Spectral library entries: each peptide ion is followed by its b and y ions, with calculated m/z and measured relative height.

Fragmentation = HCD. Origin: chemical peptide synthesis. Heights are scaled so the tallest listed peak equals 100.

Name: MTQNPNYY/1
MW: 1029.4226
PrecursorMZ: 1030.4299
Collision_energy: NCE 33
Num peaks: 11
182.08 7 y1
233.10 7 b2
345.14 25 y2
361.15 17 b3
459.19 11 y3
475.20 31 b4
556.24 100 y4
572.25 15 b5
670.28 9 y5
686.29 4 b6
849.36 8 b7

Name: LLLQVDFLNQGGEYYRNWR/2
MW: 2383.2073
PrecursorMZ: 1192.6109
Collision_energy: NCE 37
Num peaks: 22
175.12 29 y1
227.18 81 b2
340.26 14 b3
361.20 10 y2
468.32 10 b4
475.24 19 y3
567.39 4 b5
600.78 4 y9^2+
631.34 3 y4
682.41 4 b6
721.83 4 y11^2+
778.37 7 y12^2+
829.48 3 b7
851.91 100 y13^2+
909.42 7 y14^2+
957.47 6 y6
1022.98 4 y16^2+
1079.53 7 y17^2+
1200.55 4 y9
1442.66 4 y11
1555.74 4 y12
1817.84 3 y14

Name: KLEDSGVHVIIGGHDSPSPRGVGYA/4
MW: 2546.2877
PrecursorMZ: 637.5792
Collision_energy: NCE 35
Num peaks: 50
242.19 10 b2
253.12 12 y2
360.20 1 y7^2+
365.19 5 b7^2+
371.23 5 b3
433.72 100 b8^2+
452.24 24 y9^2+
481.60 10 b14^3+
483.26 45 b9^2+
486.26 14 b4
495.75 3 y10^2+
519.94 33 b15^3+
528.27 3 y16^3+
539.80 16 b10^2+
548.95 15 b16^3+
573.29 3 b5
581.30 1 b17^3+
606.98 8 y18^3+
621.80 11 y12^2+
624.85 3 b12^2+
630.31 8 b6
650.31 6 y13^2+
653.36 12 b13^2+
678.82 14 y14^2+
688.02 4 y21^3+
719.38 28 y7
721.89 1 b14^2+
726.36 8 y22^3+
729.38 44 b7
735.36 18 y15^2+
746.73 1 b22^3+
765.73 10 b23^3+
769.38 6 y23^3+
779.40 6 b15^2+
791.90 19 y16^2+
806.42 15 y8
807.07 5 y24^3+
820.09 1 b24^3+
822.92 1 b16^2+
841.44 10 y17^2+
866.44 10 b8
903.47 78 y9
909.97 6 y18^2+
965.51 3 b9
990.50 38 y10
1031.53 1 y21^2+
1078.59 3 b10
1089.04 1 y22^2+
1105.53 19 y11
1356.63 3 y14

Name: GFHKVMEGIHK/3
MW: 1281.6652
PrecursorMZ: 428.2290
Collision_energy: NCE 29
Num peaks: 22
147.11 37 y1
235.63 16 b4^2+
284.17 45 y2
285.16 14 b5^2+
342.16 29 b3
350.68 5 b6^2+
357.68 6 y6^2+
397.26 2 y3
407.22 8 y7^2+
415.20 4 b7^2+
443.72 6 b8^2+
454.28 26 y4
470.25 100 b4
500.26 1 b9^2+
568.79 19 b10^2+
583.32 41 y5
700.36 2 b6
714.36 76 y6
813.43 21 y7
829.40 2 b7
886.42 13 b8
999.51 17 b9

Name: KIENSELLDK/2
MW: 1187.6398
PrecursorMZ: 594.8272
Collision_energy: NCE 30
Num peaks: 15
147.11 52 y1
242.19 2 b2
262.14 100 y2
375.22 56 y3
485.27 40 b4
488.31 40 y4
572.30 21 b5
617.35 16 y5
701.35 22 b6
704.38 98 y6
814.43 42 b7
818.43 2 y7
927.51 29 b8
1042.54 19 b9
1060.55 3 y9